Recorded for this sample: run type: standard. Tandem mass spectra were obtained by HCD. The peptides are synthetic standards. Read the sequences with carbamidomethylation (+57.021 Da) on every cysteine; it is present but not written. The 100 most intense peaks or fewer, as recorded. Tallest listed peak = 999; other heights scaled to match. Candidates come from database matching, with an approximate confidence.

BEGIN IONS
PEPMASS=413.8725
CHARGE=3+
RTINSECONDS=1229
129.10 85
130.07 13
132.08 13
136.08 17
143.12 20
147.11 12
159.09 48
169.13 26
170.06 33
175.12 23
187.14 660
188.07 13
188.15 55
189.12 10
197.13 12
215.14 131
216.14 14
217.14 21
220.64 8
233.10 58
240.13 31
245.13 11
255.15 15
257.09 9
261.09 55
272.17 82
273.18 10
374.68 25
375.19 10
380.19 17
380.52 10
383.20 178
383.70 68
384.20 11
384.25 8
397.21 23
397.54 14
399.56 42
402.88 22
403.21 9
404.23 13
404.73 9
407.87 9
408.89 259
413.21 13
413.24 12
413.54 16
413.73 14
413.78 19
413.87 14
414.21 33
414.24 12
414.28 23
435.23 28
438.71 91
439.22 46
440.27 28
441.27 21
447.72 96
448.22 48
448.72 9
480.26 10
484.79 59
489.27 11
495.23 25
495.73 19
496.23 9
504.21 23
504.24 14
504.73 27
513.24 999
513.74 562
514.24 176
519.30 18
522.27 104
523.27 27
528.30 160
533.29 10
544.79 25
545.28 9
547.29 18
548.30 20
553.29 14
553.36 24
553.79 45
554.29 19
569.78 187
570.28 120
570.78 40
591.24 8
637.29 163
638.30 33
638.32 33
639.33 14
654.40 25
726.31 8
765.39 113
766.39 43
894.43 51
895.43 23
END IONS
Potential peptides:
- TLMEKDSYPR (confidence 0.99)
Modifications: none | Chemical formula: C53H86N14O18S | Error: -0.7 ppm | Intensity explained: 75% | Backbone bonds with an ion: 9 of 9 | Precursor neutral mass: 1238.596 Da
Fragment matches: 175.12 y1; 272.17 y2; 435.23 y3; 522.27 y4; 637.29 y5; 765.39 y6; 383.20 y6^2; 894.43 y7; 447.72 y7^2; 513.24 y8^2; 569.78 y9^2; 380.19 y9^3; 215.14 b2; 255.15 y2-17; 374.68 y6-17^2; 438.71 y7-18^2; 504.73 y8-17^2; 197.13 b2-18; 187.14 a2; 407.87 prec-18^3; 413.87 prec^3; 217.14 int. LM-28; 233.10 int. ME-28; 245.13 int. LM; 261.09 int. ME; 504.21 int. MEKD; 136.08 Imm-Y; 188.15 a2+i; 216.14 b2+i; 273.18 y2+i; 375.19 y6-17^2+i; 380.52 y9^3+i; 383.70 y6^2+i; 384.20 y6^2+2i; 439.22 y7-18^2+i; 448.22 y7^2+i; 448.72 y7^2+2i; 513.74 y8^2+i; 514.24 y8^2+2i; 523.27 y4+i; 570.28 y9^2+i; 570.78 y9^2+2i; 638.30 y5+i; 766.39 y6+i; 895.43 y7+i